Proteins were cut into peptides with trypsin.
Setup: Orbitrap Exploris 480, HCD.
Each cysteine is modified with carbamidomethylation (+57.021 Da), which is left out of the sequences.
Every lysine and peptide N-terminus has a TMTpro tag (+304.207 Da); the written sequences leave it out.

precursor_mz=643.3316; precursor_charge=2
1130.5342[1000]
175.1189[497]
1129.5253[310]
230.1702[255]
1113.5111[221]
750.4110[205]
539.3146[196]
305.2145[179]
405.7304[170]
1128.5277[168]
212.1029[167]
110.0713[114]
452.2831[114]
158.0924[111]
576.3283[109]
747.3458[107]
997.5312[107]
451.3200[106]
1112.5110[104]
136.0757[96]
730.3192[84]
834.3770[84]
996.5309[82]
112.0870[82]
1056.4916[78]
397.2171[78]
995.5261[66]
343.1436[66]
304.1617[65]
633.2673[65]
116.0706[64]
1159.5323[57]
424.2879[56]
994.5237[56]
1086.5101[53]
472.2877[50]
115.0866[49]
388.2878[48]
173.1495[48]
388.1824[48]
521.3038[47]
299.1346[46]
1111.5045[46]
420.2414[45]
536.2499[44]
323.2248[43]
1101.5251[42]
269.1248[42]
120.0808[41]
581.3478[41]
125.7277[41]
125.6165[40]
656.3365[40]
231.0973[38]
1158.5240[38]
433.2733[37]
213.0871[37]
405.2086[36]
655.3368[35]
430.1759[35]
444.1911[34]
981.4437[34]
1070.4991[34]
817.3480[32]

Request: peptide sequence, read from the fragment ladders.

Neutral precursor mass: 1284.649 Da, from m/z 643.3316 at charge 2+.

y ions, from the C-terminus, starting at water plus a proton (19.018):
y1 175.1189: +156.1011 = R
y2 304.1617: +129.0428 = E
y3 405.2086: +101.0469 = T
y4 536.2499: +131.0413 = M
y6 747.3458: +211.0959 = a mass that would fit N + P
y7 834.3770: +87.0312 = S
The whole peptide (MH+) lies 451.28 above the last y ion, matching F with the terminal +304.21

For the b series, read from the N-terminus and start from a proton (1.007):
b1 452.2831: +451.2758 = F with the terminal +304.21
b2 539.3146: +87.0315 = S
b4 750.4110: +211.0964 = a mass that would fit N + P

Reading, N- to C-terminus: FS{211.0964}MTER (unresolved stretches are given as masses).

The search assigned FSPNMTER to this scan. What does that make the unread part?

Gap 211.0964 -> PN (211.096)
Total: 1284.646 Da calculated, 1284.649 Da from the precursor.

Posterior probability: 99%
Assigned peaks:
- imm(R-NH3), 112.0870
- imm(F), 120.0808
- y_1-NH3, 158.0924
- y_1, 175.1189
- internal-SPN, 299.1346
- y_2, 304.1617
- intact tag, 305.2145
- internal-PNM, 343.1436
- y_3-NH3, 388.1824
- y_3, 405.2086
- a_1, 424.2879
- internal-SPNM, 430.1759
- internal-PNMT, 444.1911
- b_1, 452.2831
- b_2-H2O, 521.3038
- y_4, 536.2499
- b_2, 539.3146
- y_5-NH3, 633.2673
- y_6-NH3, 730.3192
- y_6, 747.3458
- b_4, 750.4110
- y_7-NH3, 817.3480
- y_7, 834.3770